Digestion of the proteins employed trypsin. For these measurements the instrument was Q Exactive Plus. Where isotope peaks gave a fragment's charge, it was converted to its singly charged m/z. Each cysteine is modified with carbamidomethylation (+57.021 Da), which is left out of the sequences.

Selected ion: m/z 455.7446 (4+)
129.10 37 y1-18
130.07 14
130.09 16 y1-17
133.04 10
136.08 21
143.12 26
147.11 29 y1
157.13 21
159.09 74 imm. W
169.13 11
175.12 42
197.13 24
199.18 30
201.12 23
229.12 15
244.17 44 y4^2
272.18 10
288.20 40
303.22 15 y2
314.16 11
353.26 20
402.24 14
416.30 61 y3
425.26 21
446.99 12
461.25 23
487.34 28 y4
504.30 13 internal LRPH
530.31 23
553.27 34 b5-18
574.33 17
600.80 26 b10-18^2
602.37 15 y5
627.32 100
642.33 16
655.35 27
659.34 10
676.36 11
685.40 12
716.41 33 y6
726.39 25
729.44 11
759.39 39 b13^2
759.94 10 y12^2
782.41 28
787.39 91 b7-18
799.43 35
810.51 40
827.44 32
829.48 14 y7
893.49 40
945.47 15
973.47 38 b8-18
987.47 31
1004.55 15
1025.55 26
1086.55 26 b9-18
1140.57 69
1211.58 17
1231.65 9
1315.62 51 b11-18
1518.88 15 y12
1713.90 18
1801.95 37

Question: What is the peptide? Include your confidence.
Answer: EGDLRPHWLNDALRK [near certain]

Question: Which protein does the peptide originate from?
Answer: Putative 4-hydroxy-4-methyl-2-oxoglutarate aldolase (HWQ14_06315, A0A7H8UD24), residues 206 to 220; it is shared, with other genes numbering 2.

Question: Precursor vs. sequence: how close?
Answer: Using the theoretical m/z of 455.7445, one obtains an error of +0.2 ppm.